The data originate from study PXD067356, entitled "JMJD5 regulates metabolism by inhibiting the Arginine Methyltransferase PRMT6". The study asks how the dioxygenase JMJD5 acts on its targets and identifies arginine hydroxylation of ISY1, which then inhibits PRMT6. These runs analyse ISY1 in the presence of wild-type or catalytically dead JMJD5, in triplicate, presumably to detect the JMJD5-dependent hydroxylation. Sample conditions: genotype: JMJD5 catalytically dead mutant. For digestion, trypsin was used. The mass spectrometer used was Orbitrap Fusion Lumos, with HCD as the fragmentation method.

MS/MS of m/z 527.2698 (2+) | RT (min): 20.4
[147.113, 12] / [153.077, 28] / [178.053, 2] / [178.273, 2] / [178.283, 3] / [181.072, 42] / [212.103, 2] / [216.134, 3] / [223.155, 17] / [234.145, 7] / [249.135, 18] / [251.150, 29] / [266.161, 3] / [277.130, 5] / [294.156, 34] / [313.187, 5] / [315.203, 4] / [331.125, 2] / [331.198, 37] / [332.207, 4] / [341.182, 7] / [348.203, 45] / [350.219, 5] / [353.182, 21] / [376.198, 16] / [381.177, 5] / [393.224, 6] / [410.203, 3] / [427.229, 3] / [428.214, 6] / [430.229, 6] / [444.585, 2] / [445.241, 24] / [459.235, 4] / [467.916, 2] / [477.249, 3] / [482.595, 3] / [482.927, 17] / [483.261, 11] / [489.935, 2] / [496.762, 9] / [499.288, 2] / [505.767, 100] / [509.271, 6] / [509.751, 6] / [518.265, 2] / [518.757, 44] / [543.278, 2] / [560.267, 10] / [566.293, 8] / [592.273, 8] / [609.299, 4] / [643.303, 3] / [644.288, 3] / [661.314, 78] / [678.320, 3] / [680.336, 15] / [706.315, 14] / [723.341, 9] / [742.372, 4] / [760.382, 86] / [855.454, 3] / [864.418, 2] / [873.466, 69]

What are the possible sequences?
[Carbamyl]-HLVTDNPSK
Probability: 90%
Could also be: -

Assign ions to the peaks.
147.113 is y1 +K, 234.145 is y2 +S, 331.198 is y3 +P, 445.241 is y4 +N, 560.267 is y5 +D, 661.314 is y6 +T, 760.382 is y7 +V, 873.466 is y8 +L, 181.072 is b1 +[Carbamyl]-H, 294.156 is b2 +L, 393.224 is b3 +V, 609.299 is b5 +TD, 723.341 is b6 +N, 216.134 is y2-18, 313.187 is y3-18, 427.229 is y4-18, 428.214 is y4-17, 643.303 is y6-18, 644.288 is y6-17, 742.372 is y7-18, 855.454 is y8-18, 706.315 is b6-17, 153.077 is a1, 266.161 is a2, 518.265 is p-18^2, 518.757 is p-17^2, 212.103 is internal-NP, 331.125 is internal-TDN

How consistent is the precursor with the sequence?
By calculation the m/z is 527.2698, which means an error of 0.0 ppm.

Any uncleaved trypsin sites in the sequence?
There are none.

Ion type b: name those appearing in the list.
b1, b2, b3, b5 and b6.